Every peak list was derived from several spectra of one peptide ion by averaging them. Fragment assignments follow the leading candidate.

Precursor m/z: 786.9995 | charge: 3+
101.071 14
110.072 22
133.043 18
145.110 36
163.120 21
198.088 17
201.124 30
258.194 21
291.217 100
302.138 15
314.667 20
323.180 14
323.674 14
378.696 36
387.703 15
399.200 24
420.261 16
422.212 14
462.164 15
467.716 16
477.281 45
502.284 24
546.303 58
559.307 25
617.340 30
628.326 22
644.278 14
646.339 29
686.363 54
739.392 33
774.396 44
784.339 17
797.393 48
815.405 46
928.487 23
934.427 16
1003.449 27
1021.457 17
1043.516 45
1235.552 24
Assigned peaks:
* 291.217 = y1
* 420.261 = y2
* 477.281 = y3
* 644.278 = y4
* 258.194 = b1
* 502.284 = b3
* 559.307 = b4
* 646.339 = b5
* 774.396 = b6
* 934.427 = b7
* 1021.457 = b8
* 1235.552 = b10
* 546.303 = y4-H3PO4
* 617.340 = y5-H3PO4
* 784.339 = y6-H3PO4
* 628.326 = b5-H2O
* 1003.449 = b8-H2O
* 302.138 = int. SVD
* 462.164 = int. C(+57.02)SVD
* 101.071 = immonium Q
* 133.043 = immonium C(cam)
* 145.110 = cleaved tag
ID: (+144.10)-LPM(+15.99)GSQC(+57.02)SVDLES(+79.97)AS(+79.97)GEK(+144.10)
Conf.: high
Modifications: an iTRAQ 4-plex tag on the N-terminus, oxidation on M3, carbamidomethylation on C7, phosphorylation on S13, phosphorylation on S15 and an iTRAQ 4-plex tag on K18 | Formula: C84[13C]6H153N23[15N]2O40P2S2 | Calculated mass: 2357.9765 Da | Share of listed intensity explained: 56% | Cleavages seen: 12 of 17 | Protein: Tenascin (Tnc, Q80YX1) | Residues whose order the peaks leave open: P2-M3, V9-D10, L11-A14

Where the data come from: This sample is of Mus musculus origin. Ions fragmented via HCD.